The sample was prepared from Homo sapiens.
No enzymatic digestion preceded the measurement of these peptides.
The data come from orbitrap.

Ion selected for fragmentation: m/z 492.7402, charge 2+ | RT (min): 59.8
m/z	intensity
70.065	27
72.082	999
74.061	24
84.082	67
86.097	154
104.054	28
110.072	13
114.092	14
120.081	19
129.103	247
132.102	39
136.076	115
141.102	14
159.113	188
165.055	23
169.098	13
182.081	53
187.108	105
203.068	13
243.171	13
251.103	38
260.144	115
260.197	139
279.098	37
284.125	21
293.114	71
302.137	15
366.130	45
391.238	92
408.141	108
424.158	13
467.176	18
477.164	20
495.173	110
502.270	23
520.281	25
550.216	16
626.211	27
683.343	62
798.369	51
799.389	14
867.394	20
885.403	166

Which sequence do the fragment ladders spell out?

Precursor m/z = 492.7402, charge = 2+, neutral mass = 983.466 Da.

From a start of water plus a proton (19.018), the y ions read from the C-terminal end:
y1 132.102: +113.084 = L/I
y2 260.197: +128.095 = K
y3 391.238: +131.041 = M
y4 520.281: +129.043 = E
y5 683.343: +163.062 = Y
y6 798.369: +115.026 = D
y7 885.403: +87.034 = S
Delta mass, final y ion to intact peptide (MH+): 99.07 = V

The b-ion series, read from the N-terminus, with a start of 1.007 (one proton):
b2 187.108: +186.101 = a gap, perhaps S + V
b3 302.137: +115.029 = D

With a calculated mass of 983.463 Da, VSDYEMKL is the matched peptide. The mass differences alone cannot distinguish L from I.

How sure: 0.99
Interpreted peaks: 72.082 [V immonium]; 159.113 [a2]; 885.403 [y7]; 86.097 [L/I immonium]; 260.197 [y2]; 260.144 [internal MK]; 136.076 [Y immonium]; 495.173 [internal SDYE]; 408.141 [internal DYE]; 187.108 [b2]; 391.238 [y3]; 293.114 [internal YE]; 84.082 [K-NH3 immonium]; 683.343 [y5]; 798.369 [y6]; 366.130 [internal SDY]; 132.102 [y1]; 251.103 [internal DY-CO]; 279.098 [internal DY]; 104.054 [M immonium]; 520.281 [y4]; 502.270 [y4-H2O]; 284.125 [b3-H2O]; 867.394 [y7-H2O]; 302.137 [b3]; 114.092 [y1-H2O]; 203.068 [internal SD]; 169.098 [b2-H2O]; 243.171 [y2-NH3]